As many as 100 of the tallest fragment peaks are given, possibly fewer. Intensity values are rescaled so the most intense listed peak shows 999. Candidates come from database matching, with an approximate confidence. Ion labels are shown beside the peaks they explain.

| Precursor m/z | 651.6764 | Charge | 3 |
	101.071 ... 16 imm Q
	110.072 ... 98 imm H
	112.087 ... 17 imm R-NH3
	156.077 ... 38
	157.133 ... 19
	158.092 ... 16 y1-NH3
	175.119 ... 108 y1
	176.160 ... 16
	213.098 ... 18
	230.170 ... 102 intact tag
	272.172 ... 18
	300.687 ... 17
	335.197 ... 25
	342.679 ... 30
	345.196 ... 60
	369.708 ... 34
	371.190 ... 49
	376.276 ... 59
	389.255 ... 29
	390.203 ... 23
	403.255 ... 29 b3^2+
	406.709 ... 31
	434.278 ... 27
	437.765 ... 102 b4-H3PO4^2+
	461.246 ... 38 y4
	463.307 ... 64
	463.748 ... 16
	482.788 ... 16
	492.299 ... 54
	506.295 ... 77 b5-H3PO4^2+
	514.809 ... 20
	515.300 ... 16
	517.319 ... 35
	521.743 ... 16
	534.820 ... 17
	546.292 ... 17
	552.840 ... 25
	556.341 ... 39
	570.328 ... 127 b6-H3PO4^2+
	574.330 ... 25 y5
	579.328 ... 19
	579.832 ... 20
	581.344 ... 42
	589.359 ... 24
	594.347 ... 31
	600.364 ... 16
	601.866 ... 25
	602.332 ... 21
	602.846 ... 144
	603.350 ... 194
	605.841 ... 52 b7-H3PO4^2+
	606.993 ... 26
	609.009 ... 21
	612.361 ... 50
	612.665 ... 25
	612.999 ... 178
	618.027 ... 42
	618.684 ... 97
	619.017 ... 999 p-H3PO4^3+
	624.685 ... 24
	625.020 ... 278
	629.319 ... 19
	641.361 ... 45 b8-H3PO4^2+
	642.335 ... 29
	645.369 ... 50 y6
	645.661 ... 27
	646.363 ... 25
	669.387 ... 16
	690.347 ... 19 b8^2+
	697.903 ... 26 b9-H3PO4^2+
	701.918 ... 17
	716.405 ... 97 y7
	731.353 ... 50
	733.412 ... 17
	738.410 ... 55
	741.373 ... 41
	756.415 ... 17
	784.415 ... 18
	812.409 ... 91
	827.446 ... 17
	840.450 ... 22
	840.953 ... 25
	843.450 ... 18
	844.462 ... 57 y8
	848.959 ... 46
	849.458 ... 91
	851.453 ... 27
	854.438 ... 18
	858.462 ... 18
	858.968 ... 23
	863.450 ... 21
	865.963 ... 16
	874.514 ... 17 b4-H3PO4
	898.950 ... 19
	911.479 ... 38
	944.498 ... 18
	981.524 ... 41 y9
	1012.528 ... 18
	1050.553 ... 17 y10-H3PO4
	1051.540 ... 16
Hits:
1) [+229.1629]-K[+229.1629]SMS[+79.9663]HQAAIASQR | good
Mass error: +0.3 ppm
Backbone bonds with an ion: 8 of 12
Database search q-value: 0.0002
Protein's organism: Mus musculus
Neutral mass: 1952.007 Da
Stretches of unproven order: K1-M3, A10-Q12

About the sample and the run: The sample was taken from Mus musculus. Experimental condition: material: liver; extract: phosphopeptides (IMAC enrichment). The protein sample was treated with trypsin for digestion. Spectra were recorded on Q Exactive Plus using HCD fragmentation.